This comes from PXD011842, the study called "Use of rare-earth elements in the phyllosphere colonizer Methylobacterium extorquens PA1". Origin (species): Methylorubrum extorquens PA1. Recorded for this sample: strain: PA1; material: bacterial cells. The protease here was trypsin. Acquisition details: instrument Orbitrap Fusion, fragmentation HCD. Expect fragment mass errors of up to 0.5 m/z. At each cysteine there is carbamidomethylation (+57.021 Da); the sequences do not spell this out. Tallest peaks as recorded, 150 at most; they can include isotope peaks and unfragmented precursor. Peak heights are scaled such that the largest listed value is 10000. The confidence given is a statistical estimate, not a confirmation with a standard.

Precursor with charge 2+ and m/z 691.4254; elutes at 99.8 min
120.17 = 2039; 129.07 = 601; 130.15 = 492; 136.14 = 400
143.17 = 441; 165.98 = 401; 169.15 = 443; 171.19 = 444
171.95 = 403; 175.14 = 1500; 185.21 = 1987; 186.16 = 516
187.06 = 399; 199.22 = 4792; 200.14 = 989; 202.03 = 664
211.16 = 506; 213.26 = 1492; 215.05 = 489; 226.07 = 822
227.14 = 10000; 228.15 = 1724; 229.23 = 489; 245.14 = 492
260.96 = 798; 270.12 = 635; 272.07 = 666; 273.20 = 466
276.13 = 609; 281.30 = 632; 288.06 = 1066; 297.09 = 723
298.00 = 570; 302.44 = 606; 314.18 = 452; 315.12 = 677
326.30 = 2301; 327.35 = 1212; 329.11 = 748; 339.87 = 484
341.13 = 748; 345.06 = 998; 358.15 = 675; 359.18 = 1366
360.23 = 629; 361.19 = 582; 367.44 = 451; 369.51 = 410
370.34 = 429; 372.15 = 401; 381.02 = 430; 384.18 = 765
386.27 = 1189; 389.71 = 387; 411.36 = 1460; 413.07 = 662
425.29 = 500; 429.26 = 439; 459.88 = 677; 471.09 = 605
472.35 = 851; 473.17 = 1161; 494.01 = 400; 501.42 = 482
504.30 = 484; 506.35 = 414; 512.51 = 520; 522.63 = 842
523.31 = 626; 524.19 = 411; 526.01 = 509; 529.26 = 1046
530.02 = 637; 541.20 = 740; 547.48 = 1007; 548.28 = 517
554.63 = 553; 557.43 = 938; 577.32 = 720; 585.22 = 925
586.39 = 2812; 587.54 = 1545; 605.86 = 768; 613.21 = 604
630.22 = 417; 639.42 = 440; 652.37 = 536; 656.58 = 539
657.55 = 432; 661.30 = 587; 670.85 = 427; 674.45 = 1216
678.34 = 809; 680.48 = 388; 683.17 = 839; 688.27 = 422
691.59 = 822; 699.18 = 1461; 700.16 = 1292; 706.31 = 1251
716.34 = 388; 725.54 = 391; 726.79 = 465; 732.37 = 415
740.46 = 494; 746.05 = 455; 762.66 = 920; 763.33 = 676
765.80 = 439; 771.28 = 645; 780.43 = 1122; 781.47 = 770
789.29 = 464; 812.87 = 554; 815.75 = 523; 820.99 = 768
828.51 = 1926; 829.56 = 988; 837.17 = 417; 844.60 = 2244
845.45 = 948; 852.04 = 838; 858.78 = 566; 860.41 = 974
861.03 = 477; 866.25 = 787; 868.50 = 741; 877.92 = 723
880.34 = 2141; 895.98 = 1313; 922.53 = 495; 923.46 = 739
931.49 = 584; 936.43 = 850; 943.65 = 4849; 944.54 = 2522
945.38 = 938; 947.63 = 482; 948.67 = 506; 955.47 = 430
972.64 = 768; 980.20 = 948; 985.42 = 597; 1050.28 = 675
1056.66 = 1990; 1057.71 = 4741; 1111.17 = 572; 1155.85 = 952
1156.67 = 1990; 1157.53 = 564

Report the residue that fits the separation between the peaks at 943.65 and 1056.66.
The spacing of 113.01 matches leucine or isoleucine (L/I), whose residue mass is 113.08.

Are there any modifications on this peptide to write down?
The answer is no.

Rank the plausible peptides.
  LLVLDELNIALR	99%

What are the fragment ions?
{"175.14": "y1+", "359.18": "y3+", "472.35": "y4+", "586.39": "y5+", "828.51": "y7+", "943.65": "y8+", "1056.66": "y9+", "227.14": "b2+", "326.30": "b3+", "199.22": "a2+", "411.36": "a4+", "829.56": "y7+ M+1", "944.54": "y8+ M+1"}

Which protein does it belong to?
Corrinoid adenosyltransferase (cobO, A0AAX3WIY0), residues 127 to 138; the same sequence is also encoded elsewhere (other genes: 1).

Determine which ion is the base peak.
The peak at m/z 227.14 is the ion b2+, which here means the first 2 residues (LL), charge 1+.

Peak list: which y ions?
y1, y3, y4, y5, y7, y8 and y9.

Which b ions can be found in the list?
b2 and b3.